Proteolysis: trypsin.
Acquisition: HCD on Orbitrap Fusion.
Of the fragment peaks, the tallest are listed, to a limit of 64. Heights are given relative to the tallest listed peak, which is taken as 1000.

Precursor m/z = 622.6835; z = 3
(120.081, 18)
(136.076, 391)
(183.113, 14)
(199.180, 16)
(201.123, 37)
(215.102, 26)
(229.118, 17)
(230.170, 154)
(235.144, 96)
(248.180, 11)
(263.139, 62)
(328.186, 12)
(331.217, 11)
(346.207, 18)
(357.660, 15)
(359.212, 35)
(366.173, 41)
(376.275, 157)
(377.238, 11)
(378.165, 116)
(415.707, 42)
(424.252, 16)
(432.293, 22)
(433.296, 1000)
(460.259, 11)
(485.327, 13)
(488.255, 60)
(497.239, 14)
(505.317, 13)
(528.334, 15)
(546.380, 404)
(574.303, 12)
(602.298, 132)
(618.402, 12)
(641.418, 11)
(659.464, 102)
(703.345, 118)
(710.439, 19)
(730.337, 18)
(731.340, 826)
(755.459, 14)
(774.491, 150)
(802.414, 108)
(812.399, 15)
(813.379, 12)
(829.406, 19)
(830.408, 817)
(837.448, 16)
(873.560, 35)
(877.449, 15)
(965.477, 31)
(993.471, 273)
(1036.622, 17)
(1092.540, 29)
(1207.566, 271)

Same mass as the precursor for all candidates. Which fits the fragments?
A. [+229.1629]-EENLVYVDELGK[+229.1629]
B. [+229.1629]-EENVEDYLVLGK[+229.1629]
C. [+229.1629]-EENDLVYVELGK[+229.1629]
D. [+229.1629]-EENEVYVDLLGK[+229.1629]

(D)
Matches among the b and y ions: 6 for A, 8 for B, 10 for C and 15 for D.

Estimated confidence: probable
Fragment annotation: 136.076 [immonium Y] | 201.123 [int(EV-CO)] | 215.102 [int(VD)] | 229.118 [int(EV)] | 230.170 [intact tag] | 235.144 [int(VY-CO)] | 263.139 [int(VY)] | 328.186 [int(VDL)] | 331.217 [a(1)+] | 359.212 [b(1)+] | 376.275 [y(1)+] | 378.165 [int(YVD)] | 433.296 [y(2)+] | 460.259 [a(2)+] | 488.255 [b(2)+] | 546.380 [y(3)+] | 574.303 [a(3)+] | 602.298 [b(3)+] | 659.464 [y(4)+] | 703.345 [a(4)+] | 731.340 [b(4)+] | 774.491 [y(5)+] | 802.414 [a(5)+] | 812.399 [b(5)-H2O+] | 813.379 [b(5)-NH3+] | 830.408 [b(5)+] | 873.560 [y(6)+] | 965.477 [a(6)+] | 993.471 [b(6)+] | 1036.622 [y(7)+] | 1092.540 [b(7)+] | 1207.566 [b(8)+]